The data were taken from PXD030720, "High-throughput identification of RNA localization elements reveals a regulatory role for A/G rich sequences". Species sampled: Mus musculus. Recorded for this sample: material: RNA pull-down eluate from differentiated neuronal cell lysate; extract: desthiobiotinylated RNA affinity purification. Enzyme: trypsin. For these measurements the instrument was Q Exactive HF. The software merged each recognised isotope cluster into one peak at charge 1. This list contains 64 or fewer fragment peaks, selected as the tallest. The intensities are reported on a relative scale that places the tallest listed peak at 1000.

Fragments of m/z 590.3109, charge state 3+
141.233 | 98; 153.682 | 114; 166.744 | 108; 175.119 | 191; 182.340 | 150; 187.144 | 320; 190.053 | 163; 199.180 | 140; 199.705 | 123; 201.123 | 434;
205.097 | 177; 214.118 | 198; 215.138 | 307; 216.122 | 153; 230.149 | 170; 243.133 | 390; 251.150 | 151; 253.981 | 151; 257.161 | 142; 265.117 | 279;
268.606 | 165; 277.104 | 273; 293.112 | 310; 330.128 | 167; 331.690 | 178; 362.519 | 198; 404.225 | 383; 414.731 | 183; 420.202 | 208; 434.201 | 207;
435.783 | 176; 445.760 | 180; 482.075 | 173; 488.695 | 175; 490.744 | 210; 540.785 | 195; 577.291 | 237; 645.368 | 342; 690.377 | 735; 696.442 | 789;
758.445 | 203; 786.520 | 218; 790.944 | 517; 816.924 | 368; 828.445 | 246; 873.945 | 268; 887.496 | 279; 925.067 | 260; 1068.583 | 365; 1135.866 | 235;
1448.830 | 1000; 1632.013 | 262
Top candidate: [+42.0106]-M[+15.9949]MGHRPVLVLSQNTK (confidence 85%); [+42.0106]-MM[+15.9949]GHRPVLVLSQNTK (confidence 5%)
The fragments leave the site open.
PTMs: acetylation on the N-terminus and oxidation on M1; Elemental formula: C75H129N23O22S2; Calculated monoisotopic mass: 1767.9124 Da; Error: -0.9 ppm; Explained intensity: 20%
Peak assignments, assuming the first:
mz,ion
190.053,b1
230.149,y2-H2O
434.201,b7++
490.744,b8++
577.291,y5
690.377,y6
1448.830,y13